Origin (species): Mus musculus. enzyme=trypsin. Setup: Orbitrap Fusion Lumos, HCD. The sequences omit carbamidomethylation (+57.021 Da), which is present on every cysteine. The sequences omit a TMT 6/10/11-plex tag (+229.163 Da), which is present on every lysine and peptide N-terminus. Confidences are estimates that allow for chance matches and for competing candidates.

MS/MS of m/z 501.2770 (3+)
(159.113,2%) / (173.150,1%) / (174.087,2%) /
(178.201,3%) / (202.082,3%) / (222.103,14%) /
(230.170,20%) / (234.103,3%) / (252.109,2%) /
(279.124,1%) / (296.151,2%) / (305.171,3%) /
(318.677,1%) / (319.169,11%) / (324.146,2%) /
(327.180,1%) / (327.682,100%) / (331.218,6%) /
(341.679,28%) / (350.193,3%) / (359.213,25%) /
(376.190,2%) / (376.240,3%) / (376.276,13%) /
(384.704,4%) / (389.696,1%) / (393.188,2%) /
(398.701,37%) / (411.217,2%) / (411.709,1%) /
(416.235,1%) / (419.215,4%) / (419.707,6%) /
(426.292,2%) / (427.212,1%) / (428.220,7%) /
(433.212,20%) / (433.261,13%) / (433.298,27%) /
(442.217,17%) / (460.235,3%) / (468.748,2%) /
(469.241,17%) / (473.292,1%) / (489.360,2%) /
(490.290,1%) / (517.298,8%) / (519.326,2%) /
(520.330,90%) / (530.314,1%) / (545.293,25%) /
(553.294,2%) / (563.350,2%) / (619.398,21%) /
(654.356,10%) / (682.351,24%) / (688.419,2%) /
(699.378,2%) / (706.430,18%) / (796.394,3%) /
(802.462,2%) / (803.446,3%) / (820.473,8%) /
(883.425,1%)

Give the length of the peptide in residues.
Length: 9 residues.

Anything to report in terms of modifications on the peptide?
No, none to report.

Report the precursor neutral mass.
Result 1500.809 Da; calc: (m/z − 1.00728) × 3.

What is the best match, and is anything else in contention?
{"EWHNSVSGK": "secure, 99%"}

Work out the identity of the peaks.
y1+: 376.276
y2+: 433.298
y3+: 520.330
y4+: 619.398
y5+: 706.430
y6+: 820.473
b1+: 359.213
b2+: 545.293
b3+: 682.351
b3++: 341.679
b4+: 796.394
b4++: 398.701
b5+: 883.425
b5++: 442.217
y5-H2O+: 688.419
y6-H2O+: 802.462
y6-NH3+: 803.446
b4-H2O++: 389.696
b5-H2O++: 433.212
a1+: 331.218
a2+: 517.298
a3+: 654.356
NS-CO internal: 174.087
NS internal: 202.082
HN internal: 252.109
WH-CO internal: 296.151
WH internal: 324.146
intact tag: 230.170

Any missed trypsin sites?
Missed sites: 0.

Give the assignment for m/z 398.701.
The ion at m/z 398.701 is b4++, corresponding to the first 4 residues (EWHN), charge 2+.

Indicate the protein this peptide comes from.
Aldehyde dehydrogenase 1A1 (Aldh1a1, P24549), residues 28 to 36.

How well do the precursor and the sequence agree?
The error is +0.1 ppm, given a calculated m/z of 501.2770.